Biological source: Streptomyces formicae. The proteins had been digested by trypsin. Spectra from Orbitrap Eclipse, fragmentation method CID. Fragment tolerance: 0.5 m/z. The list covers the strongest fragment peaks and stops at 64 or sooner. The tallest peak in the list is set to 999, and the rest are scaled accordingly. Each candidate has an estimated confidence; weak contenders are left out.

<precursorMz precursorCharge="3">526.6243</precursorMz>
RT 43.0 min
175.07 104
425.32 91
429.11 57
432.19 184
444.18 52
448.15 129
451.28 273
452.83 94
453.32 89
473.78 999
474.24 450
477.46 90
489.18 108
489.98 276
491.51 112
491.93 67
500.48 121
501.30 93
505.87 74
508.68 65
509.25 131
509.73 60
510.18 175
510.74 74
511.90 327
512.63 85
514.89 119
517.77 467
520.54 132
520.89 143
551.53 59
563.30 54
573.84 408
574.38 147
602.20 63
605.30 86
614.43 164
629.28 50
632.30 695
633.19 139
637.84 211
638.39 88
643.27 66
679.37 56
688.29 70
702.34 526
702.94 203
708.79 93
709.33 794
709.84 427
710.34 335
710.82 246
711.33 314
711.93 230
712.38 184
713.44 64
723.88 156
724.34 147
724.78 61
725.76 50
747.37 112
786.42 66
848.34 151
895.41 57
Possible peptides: {"[TMTpro]-RGLVTDAEQER": "99%"}
Modifications: a TMTpro tag on the N-terminus | Calculated monoisotopic mass: 1576.8494 Da | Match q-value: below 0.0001 | From protein: 2-epi-5-epi-valiolone synthase (KY5_0702, A0A291Q1V0) | Protein positions: 319-329 | Order not shown by the fragments: R1-V4
Matched peaks:
| m/z | ion |
|---|---|
| 473.78 | b6++ |
| 632.30 | y5+ |
| 702.34 | b10++ |
| 573.84 | b8++ |
| 637.84 | b9++ |
| 432.19 | y3+ |
| 848.34 | y7+ |
| 520.89 | p-H2O+++ |
| 633.19 | y5+ M+1 |
| 509.25 | b7++ |
| 500.48 | b7-H2O++ or b2-H2O+ |
| 747.37 | y6+ |
| 175.07 | y1+ |